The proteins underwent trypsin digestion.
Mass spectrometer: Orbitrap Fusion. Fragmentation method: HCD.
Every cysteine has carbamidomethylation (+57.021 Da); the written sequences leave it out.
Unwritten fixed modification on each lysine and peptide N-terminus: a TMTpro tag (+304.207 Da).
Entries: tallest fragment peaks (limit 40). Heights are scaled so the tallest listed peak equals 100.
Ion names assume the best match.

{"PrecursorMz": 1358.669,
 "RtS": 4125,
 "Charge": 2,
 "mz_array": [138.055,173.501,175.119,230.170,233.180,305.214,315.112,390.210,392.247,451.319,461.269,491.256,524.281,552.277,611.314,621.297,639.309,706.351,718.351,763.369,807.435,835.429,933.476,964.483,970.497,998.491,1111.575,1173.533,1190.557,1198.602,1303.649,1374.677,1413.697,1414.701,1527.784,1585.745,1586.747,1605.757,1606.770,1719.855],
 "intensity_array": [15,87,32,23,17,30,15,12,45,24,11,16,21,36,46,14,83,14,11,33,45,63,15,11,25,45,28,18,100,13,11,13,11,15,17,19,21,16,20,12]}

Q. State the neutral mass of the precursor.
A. 2715.323 Da, which is the difference m/z − 1.00728 multiplied by 2.

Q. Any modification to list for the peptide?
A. No, nothing to report.

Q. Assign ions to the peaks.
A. 1190.557 is y11, 639.309 is b3, 835.429 is b5, 611.314 is a3, 392.247 is b1, 998.491 is b6, 807.435 is a5, 552.277 is b2, 763.369 is y7, 175.119 is y1, 305.214 is cleaved tag, 1111.575 is b7, 970.497 is a6, 524.281 is a2, 1606.770 is y16 isotope, 1173.533 is y11-NH3, 491.256 is y4, 1605.757 is y16, 315.112 is PCG internal, 933.476 is y9, 1414.701 is b11 isotope, 621.297 is b3-H2O, 706.351 is y6, 1198.602 is b8, 1374.677 is y13, 390.210 is y3, 718.351 is b4-H2O, 1303.649 is y12, 1413.697 is b11

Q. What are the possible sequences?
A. SCSPVYLSGSAIPCGIGTNTSQR - near certain, 99%

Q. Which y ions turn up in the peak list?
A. y1, y3, y4, y6, y7, y9, y11, y12, y13 and y16.